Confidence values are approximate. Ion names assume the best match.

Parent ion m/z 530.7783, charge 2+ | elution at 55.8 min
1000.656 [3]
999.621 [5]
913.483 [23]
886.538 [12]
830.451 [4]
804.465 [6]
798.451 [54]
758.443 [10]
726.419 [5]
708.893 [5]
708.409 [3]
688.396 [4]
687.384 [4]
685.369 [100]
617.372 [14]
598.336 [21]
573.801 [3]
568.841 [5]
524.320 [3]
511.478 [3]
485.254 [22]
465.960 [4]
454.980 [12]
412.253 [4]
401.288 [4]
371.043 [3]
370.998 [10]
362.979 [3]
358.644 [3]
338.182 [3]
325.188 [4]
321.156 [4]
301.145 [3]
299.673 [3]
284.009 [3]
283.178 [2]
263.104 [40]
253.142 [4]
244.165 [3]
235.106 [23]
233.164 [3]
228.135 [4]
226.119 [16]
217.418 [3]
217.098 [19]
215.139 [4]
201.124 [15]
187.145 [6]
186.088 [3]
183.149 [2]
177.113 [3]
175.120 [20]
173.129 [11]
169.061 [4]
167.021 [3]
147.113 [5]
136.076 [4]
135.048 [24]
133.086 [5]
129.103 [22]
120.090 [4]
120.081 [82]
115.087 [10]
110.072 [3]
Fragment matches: 175.120 y1; 338.182 y2; 485.254 y3; 598.336 y4; 299.673 y4++; 685.369 y5; 798.451 y6; 913.483 y7; 263.104 b2; 321.156 y2-NH3; 235.106 a2; 173.129 int(IS-CO); 201.124 int(IS); 120.081 imm F; 136.076 imm Y
Candidate: FDISLFYR
Confidence: confident
Precursor error: +2.9 ppm; Explained intensity: 59%; From protein: X-ray repair cross-complementing protein 6 (XRCC6, P12956); Location: 211-218; Measured neutral mass: 1059.542 Da; Stretches of unproven order: none

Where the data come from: Source species: Homo sapiens. Fragmentation: HCD.